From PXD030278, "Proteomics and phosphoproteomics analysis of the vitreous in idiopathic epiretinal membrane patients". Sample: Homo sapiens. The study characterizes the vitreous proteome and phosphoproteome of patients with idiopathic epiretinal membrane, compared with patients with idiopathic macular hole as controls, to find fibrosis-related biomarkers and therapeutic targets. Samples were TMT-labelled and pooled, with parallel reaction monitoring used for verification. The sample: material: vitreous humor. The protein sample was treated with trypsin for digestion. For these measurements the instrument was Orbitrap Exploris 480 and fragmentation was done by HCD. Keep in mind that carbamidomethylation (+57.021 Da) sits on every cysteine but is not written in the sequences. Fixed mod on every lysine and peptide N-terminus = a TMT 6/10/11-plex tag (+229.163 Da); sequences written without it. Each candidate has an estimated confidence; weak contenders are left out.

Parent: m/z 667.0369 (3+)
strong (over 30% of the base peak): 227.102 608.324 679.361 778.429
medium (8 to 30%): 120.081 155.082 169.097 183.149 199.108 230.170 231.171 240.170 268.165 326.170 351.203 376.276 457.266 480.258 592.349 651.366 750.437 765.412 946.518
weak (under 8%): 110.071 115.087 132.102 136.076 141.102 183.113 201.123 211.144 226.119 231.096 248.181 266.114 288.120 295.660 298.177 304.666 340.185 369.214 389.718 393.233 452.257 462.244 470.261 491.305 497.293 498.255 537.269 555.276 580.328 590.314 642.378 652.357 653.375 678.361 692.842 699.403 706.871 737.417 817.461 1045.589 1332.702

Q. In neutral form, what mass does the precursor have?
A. 1998.089 Da. Working: subtract the proton mass 1.00728 from the m/z, then multiply by 3.

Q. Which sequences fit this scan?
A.
#1 YSQAVPAVTEGPIPEVL (99%)

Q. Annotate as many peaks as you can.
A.
679.361	b4+
778.429	b5+
227.102	int(PE)
608.324	b3+
199.108	int(PE-CO)
326.170	int(PEV)
169.097	int(PA)
457.266	y4+
651.366	a4+
230.170	cleaved tag
183.149	int(PI-CO)
946.518	b7+
268.165	int(AVP)
750.437	a5+
231.171	y2+
155.082	int(GP)
369.214	int(PAVT)
555.276	int(PAVTEG)
393.233	b1+
132.102	y1+
498.255	int(PAVTE)
141.102	int(PA-CO)
1045.589	b8+
580.328	a3+
201.123	int(VT)
340.185	int(IPE)
136.076	immonium Y
231.096	int(TE)
590.314	b3-H2O+
288.120	int(TEG)
1332.702	b11+
211.144	int(PI)
183.113	int(VT-H2O)

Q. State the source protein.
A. Cathepsin D (CTSD, P07339), residues 55 to 71.

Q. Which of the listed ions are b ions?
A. b1, b3, b4, b5, b7, b8 and b11.

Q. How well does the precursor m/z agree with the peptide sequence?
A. With a calculated m/z of 667.0365, the error comes to +0.6 ppm.